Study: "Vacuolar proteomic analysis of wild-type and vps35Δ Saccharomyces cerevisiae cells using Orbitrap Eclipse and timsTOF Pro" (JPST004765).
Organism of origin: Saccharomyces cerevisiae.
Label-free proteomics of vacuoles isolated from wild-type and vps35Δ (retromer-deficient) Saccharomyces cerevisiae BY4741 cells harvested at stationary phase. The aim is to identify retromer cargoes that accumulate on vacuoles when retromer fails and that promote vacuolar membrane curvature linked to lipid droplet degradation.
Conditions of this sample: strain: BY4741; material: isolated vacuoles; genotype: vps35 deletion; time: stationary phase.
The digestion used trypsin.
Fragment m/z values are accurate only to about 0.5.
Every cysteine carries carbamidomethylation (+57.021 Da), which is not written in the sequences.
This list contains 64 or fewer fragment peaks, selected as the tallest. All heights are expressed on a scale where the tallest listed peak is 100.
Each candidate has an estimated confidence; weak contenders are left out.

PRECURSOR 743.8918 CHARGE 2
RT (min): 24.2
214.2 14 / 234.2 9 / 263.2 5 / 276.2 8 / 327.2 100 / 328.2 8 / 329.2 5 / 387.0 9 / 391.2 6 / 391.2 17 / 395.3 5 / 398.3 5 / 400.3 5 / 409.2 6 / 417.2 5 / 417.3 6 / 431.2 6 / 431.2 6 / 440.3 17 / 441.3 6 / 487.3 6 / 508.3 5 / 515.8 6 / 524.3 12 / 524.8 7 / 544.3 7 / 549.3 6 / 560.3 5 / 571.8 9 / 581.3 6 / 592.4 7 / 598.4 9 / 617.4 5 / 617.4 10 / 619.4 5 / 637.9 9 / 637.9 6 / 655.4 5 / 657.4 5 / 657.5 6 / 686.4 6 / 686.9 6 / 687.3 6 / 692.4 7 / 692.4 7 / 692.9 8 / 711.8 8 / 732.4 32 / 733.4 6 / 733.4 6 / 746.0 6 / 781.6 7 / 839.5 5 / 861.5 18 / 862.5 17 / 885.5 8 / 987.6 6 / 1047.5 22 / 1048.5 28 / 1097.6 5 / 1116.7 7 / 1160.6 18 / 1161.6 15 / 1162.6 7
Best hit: NVIIWEDLLDEK
Confidence: 0.99
Modified residues: none
Formula: C68H107N15O22
Monoisotopic mass: 1485.7715 Da
Explained intensity: 50%
Cleavages seen: 9 of 11
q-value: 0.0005
Protein match: Ectonucleotide pyrophosphatase/phosphodiesterase 1 (NPP1, P25353)
Location: 426-437
Species: Saccharomyces cerevisiae
Observed mass: 1485.769 Da
Termini: one end was not made by the enzyme
Order not fixed by the main ion series: E11-K12
Marked peaks:
327.2	b3+
732.4	y6+
1047.5	y8+
861.5	y7+
1160.6	y9+
391.2	y3+
440.3	b4+
1161.6	y9+ iso1
214.2	b2+
524.3	y8++
617.4	y5+
598.4	a5+
571.8	y9-H2O++
276.2	y2+
487.3	y4-NH3+
733.4	y6+ iso1
686.9	y11++
441.3	b4+ iso1